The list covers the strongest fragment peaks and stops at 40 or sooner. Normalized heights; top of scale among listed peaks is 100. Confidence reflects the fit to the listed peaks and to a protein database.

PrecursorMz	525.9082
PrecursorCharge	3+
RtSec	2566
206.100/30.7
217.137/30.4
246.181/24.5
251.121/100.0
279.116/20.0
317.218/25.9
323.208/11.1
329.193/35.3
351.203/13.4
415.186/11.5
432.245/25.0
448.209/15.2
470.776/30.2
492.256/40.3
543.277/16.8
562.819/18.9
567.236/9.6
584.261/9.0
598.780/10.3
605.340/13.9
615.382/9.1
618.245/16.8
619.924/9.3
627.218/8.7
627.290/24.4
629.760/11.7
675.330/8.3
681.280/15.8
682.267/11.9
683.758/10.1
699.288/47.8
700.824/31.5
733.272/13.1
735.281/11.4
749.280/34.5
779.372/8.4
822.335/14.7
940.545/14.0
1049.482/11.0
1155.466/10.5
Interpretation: MFTFPGPVDQDAVK and an aluminium ion in place of three protons (+23.958 Da), position not fixed by the fragments (confidence 0.90)
Protein's organism: Chaetomium thermophilum; Neutral mass: 1574.703 Da
Assigned peaks: 251.12 (a2), 699.29 (y6), 317.22 (y3), 432.25 (y4), 246.18 (y2), 279.12 (b2), 618.25 (internal PGPVD[+23.9581]Q), 543.28 (y5-NH3), 681.28 (y6-H2O), 448.21 (y8²⁺), 351.20 (internal PGPV), 682.27 (y6-NH3), 1049.48 (y10), 598.78 (y11²⁺)

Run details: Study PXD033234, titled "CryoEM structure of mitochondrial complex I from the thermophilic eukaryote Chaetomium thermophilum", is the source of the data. The sample is from Thermochaetoides thermophila. Recorded for this sample: material: purified mitochondrial complex I. Protein digestion was performed with trypsin. The measurements used Orbitrap Fusion Lumos as the mass spectrometer and HCD for fragmentation.